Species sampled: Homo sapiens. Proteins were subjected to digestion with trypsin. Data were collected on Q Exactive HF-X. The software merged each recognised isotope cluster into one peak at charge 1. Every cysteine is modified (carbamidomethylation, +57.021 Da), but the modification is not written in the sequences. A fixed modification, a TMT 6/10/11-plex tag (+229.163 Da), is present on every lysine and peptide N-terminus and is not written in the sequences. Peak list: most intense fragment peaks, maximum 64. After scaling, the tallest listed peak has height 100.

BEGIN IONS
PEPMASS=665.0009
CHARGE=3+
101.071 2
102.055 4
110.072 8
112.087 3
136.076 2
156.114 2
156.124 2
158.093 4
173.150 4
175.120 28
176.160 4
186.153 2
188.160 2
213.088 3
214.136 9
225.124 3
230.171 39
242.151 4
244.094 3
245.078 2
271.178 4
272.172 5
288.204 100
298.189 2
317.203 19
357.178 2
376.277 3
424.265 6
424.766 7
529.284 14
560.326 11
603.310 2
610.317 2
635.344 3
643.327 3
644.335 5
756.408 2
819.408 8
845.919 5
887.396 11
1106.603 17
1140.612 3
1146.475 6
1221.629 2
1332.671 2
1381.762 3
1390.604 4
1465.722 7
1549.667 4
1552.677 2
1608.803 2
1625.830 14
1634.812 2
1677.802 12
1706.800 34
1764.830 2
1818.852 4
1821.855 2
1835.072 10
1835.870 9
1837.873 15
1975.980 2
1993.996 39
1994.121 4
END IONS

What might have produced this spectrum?
SPDNEDSGDSKDIR
Match probability: 0.99
Alternatives: none in contention

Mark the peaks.
175.12 -> y1, 288.20 -> y2, 424.27 -> y5++, 1106.60 -> y8, 1221.63 -> y9, 317.20 -> b1, 529.28 -> b3, 643.33 -> b4, 887.40 -> b6, 1146.48 -> b9, 158.09 -> y1-NH3, 271.18 -> y2-NH3, 1332.67 -> y10-H2O, 213.09 -> internal PD, 244.09 -> internal NE, 245.08 -> internal ED, 560.33 -> internal DSK, 102.06 -> imm. E, 112.09 -> imm. R-NH3, 230.17 -> cleaved tag